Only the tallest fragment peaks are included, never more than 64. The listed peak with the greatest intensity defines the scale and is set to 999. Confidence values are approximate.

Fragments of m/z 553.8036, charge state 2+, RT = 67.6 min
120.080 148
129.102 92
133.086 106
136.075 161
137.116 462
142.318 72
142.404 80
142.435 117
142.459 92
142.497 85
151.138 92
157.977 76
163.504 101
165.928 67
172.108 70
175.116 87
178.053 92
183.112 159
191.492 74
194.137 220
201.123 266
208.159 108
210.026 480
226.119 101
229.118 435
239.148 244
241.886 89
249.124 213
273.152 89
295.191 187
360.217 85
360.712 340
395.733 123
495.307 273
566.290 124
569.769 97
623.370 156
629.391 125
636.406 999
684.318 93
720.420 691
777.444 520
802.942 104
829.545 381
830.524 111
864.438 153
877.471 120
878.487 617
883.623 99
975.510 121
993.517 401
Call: LDTGPQSLSGK[+4.0251]
Est. probability: 0.99
Mods: a SILAC label on K11; Elemental formula: C46H75[2H]4N13O18; Precursor error: +0.8 ppm; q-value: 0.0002; Protein match: General transcription factor IIF subunit 1 (GTF2F1, P35269); Residues: 425-435; Precursor neutral mass: 1105.593 Da
Marked peaks:
720.420  y7
878.487  y9
777.444  y8
229.118  b2
993.517  y10
360.712  y7^2
495.307  y5
201.123  a2
239.148  y5-18^2
295.191  y3
623.370  y6
975.510  y10-18
208.159  y2
226.119  internal-PQ
151.138  y1

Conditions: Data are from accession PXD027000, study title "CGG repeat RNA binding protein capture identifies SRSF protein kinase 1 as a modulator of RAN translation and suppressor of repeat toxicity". Species: Homo sapiens. Sample details: strain: HEK293T; material: cells; extract: FLAG pull-down of PP7-tagged RNA. Enzyme used for proteolysis: trypsin. The instrument in this experiment was Orbitrap Fusion; ions were fragmented by HCD.